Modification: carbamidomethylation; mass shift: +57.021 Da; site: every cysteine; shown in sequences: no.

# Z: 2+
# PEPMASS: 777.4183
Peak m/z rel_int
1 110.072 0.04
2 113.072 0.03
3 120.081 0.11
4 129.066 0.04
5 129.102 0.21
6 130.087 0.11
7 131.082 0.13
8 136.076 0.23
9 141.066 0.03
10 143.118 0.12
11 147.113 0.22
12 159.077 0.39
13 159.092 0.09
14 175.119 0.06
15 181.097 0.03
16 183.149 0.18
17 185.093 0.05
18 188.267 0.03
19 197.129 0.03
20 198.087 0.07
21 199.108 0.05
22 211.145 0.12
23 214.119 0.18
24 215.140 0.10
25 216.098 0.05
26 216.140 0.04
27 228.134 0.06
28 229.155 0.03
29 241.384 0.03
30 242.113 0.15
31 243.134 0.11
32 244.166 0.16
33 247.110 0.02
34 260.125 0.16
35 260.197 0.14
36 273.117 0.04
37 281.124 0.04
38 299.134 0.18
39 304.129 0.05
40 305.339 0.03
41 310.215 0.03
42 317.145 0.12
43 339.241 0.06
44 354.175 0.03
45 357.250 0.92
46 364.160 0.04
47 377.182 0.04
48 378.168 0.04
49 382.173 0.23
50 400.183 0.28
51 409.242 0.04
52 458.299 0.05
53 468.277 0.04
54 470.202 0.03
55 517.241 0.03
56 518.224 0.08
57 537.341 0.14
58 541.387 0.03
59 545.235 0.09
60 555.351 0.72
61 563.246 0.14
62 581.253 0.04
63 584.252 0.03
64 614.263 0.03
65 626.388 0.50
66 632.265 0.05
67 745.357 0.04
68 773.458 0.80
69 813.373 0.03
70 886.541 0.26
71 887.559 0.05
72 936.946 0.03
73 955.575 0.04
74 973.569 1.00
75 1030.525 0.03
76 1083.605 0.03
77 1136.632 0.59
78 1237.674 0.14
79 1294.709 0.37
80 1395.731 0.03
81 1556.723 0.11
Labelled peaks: 147.113 y1, 260.197 y2, 357.250 y3, 458.299 y4, 555.351 y5, 626.388 y6, 773.458 y7, 886.541 y8, 973.569 y9, 1136.632 y10, 1237.674 y11, 1294.709 y12, 159.077 b2, 260.125 b3, 317.145 b4, 581.253 b6, 129.102 y1-18, 130.087 y1-17, 339.241 y3-18, 537.341 y5-18, 141.066 b2-18, 242.113 b3-18, 299.134 b4-18, 400.183 b5-18, 563.246 b6-18, 131.082 a2, 181.097 int PT-18, 183.149 int PL-28, 198.087 int GTG-18, 199.108 int PT, 211.145 int PL, 216.098 int GTG, 409.242 int PTPL, 120.081 immonium F, 136.076 immonium Y
Proposed peptide: TGTGTYSIFAPTPLK - 0.90
Modified residues: none
Elemental formula: C72H112N16O22
Theoretical neutral mass: 1552.8137 Da
Matched intensity: 77%
Cleavages seen: 13 of 14
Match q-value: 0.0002
Observed mass: 1552.822 Da

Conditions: Biological source: Verticillium dahliae JR2. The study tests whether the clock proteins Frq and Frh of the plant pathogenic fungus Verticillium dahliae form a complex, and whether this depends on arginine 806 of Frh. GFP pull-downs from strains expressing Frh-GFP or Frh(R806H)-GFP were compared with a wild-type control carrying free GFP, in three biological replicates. For digestion, trypsin was used. Run on Q Exactive HF. Where isotope peaks gave a fragment's charge, it was converted to its singly charged m/z.